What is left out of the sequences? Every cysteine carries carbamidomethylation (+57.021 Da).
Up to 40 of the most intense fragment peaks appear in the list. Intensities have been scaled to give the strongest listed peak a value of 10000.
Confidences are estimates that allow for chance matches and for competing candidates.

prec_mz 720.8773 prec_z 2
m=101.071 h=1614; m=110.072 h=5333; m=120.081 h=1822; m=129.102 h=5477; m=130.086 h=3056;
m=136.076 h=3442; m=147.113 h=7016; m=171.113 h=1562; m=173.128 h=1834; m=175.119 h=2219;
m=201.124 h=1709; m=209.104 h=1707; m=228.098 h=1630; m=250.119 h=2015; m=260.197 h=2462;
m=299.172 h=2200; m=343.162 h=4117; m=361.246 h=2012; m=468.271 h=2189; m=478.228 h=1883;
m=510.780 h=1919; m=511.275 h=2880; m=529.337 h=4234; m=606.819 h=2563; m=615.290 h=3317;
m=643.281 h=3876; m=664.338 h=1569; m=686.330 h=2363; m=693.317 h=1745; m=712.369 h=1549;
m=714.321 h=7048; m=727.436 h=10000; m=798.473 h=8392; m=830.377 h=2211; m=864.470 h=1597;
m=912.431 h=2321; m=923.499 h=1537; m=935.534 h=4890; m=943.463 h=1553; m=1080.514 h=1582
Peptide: LDNYHAPTPATLK
Conf.: 99%
PTMs: none
Calculated monoisotopic mass: 1439.7409 Da
Share of listed intensity explained: 75%
Bonds covered: 10 of 12
Neutral mass: 1439.740 Da
Order not shown by the fragments: P7-T8, P9-A10
Annotated peaks: 147.11 is y1, 260.20 is y2, 361.25 is y3, 529.34 is y5, 727.44 is y7, 798.47 is y8, 935.53 is y9, 468.27 is y9(2+), 606.82 is y11(2+), 664.34 is y12(2+), 343.16 is b3, 643.28 is b5, 714.32 is b6, 912.43 is b8, 1080.51 is b10, 129.10 is y1-18, 130.09 is y1-17, 201.12 is a2, 615.29 is a5, 686.33 is a6, 712.37 is parent-17(2+), 209.10 is int(HA), 110.07 is imm. H, 136.08 is imm. Y

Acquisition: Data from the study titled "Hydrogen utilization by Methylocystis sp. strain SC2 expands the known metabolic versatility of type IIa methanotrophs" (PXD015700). Sampled organism(s): Methylocystis hydrogenophila. Experimental condition: strain: SC2; material: cells. Proteins were proteolysed with trypsin. Spectrometer: Q Exactive.